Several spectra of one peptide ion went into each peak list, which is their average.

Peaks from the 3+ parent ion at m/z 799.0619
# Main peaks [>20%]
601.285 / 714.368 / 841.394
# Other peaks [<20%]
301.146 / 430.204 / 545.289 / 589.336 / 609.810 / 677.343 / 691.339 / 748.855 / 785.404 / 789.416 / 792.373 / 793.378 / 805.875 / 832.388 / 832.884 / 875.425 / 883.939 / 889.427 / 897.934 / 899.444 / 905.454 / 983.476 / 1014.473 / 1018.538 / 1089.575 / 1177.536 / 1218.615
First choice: GMLQPHQIIAEYN(deam)NAIPEAER
Conf.: fairly high
Close rivals: none
Modified residues: deamidation on N13; Theoretical neutral mass: 2394.1638 Da; Bonds covered: 11 of 20; Source protein: Sucrose synthase 2 (SUS1, P49036); Residues: 44-64; Species: Zea mays; Residues the ladder does not order: G1-Q4, P5-Q7, P17-R21
Annotated peaks:
mz,ion
301.146,y5++
430.204,b4+
545.289,b10++
589.336,int PHQII
601.285,y5+
609.810,b11++
691.339,b12++
714.368,y6+
748.855,b13++
785.404,y7+
792.373,b7+
793.378,parent-NH3+++
805.875,b14++
832.388,b15-H2O++
832.884,b15-NH3++
841.394,b15++
889.427,b16-NH3++
897.934,b16++
899.444,y8+
905.454,b8+
983.476,y17++
1014.473,y9+
1018.538,b9+
1089.575,b10+
1177.536,y10+
1218.615,b11+

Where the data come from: The analysed material came from Zea mays. The spectra were recorded with CID fragmentation.